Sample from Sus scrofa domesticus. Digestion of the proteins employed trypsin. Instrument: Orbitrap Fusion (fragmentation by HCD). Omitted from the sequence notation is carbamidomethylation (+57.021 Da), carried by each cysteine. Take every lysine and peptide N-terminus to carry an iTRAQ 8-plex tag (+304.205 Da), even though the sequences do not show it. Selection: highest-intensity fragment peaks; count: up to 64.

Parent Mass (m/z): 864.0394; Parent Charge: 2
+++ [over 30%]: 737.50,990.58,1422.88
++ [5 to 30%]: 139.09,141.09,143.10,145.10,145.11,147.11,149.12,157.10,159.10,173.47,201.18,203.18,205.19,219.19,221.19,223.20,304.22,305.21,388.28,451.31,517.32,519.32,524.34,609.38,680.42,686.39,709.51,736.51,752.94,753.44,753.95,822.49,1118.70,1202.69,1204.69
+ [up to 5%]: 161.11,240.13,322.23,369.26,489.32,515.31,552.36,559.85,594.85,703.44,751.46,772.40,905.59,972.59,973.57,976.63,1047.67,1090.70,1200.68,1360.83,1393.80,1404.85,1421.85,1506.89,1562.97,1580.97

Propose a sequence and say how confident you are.
KPAAAAGTK (90%)

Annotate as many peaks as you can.
  451.31 y1
  552.36 y2
  609.38 y3
  680.42 y4
  751.46 y5
  822.49 y6
  990.58 y8
  737.50 b1
  905.59 b3
  976.63 b4
  1047.67 b5
  524.34 b5^2
  1118.70 b6
  559.85 b6^2
  972.59 y8-H2O
  973.57 y8-NH3
  709.51 a1
  240.13 int PAA
  305.21 tag ion

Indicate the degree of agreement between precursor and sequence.
Theoretical m/z = 864.0507, thus error = -13.1 ppm.